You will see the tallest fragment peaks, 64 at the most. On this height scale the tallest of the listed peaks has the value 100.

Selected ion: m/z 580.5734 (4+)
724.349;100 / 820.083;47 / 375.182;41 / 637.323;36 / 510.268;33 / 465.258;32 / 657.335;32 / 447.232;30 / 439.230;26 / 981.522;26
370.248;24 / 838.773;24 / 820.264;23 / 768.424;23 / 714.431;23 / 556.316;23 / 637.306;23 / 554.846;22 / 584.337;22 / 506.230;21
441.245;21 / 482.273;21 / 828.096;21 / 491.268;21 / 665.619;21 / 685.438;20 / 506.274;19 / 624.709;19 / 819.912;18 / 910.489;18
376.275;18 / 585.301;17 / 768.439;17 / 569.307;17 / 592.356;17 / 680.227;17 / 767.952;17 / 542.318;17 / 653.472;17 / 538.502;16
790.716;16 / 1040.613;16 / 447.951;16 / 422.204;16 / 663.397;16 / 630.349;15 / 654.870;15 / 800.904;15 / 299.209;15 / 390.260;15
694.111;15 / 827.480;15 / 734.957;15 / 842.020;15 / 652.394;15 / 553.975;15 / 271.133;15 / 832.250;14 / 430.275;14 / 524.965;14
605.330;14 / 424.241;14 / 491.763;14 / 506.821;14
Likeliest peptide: PAAQAAFQKVVAGVAAALAHKYH, probability 0.90
Calculated mass: 2318.2648 Da | Bond coverage: 10 of 22 | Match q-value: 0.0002 | From protein: Beta-globin (Hbb-bs, A8DUK4) | Location: 125-147 | Species: Mus musculus | Precursor neutral mass: 2318.264 Da | Order not shown by the fragments: P1-A5, K9-V11, G13-V14, L18-H20, K21-H23
Marked peaks:
724.349;100 (?) / 820.083;47 (?) / 375.182;41 (?) / 637.323;36 (?) / 510.268;33 (b(6)) / 465.258;32 (?) / 657.335;32 (b(7)) / 447.232;30 (y(3)) / 439.230;26 (b(5)) / 981.522;26 (y(9))
370.248;24 (?) / 838.773;24 (?) / 820.264;23 (?) / 768.424;23 (y(6)) / 714.431;23 (?) / 556.316;23 (b(11)²⁺) / 637.306;23 (?) / 554.846;22 (?) / 584.337;22 (?) / 506.230;21 (?)
441.245;21 (?) / 482.273;21 (a(6)) / 828.096;21 (?) / 491.268;21 (y(9)²⁺) / 665.619;21 (?) / 685.438;20 (?) / 506.274;19 (?) / 624.709;19 (?) / 819.912;18 (?) / 910.489;18 (y(8))
376.275;18 (?) / 585.301;17 (?) / 768.439;17 (?) / 569.307;17 (y(11)²⁺) / 592.356;17 (?) / 680.227;17 (?) / 767.952;17 (y(15)²⁺) / 542.318;17 (?) / 653.472;17 (?) / 538.502;16 (?)
790.716;16 (?) / 1040.613;16 (?) / 447.951;16 (?) / 422.204;16 (b(5)-NH3) / 663.397;16 (?) / 630.349;15 (?) / 654.870;15 (?) / 800.904;15 (?) / 299.209;15 (?) / 390.260;15 (?)
694.111;15 (?) / 827.480;15 (?) / 734.957;15 (?) / 842.020;15 (?) / 652.394;15 (?) / 553.975;15 (?) / 271.133;15 (?) / 832.250;14 (?) / 430.275;14 (?) / 524.965;14 (?)
605.330;14 (?) / 424.241;14 (?) / 491.763;14 (?) / 506.821;14 (?)

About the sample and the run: The sample was obtained from Mus musculus. Experimental condition: material: cerebellum; extract: endogenous peptide extract. Data were acquired on peptides that had not been treated with a protease. Instrument = timsTOF HT.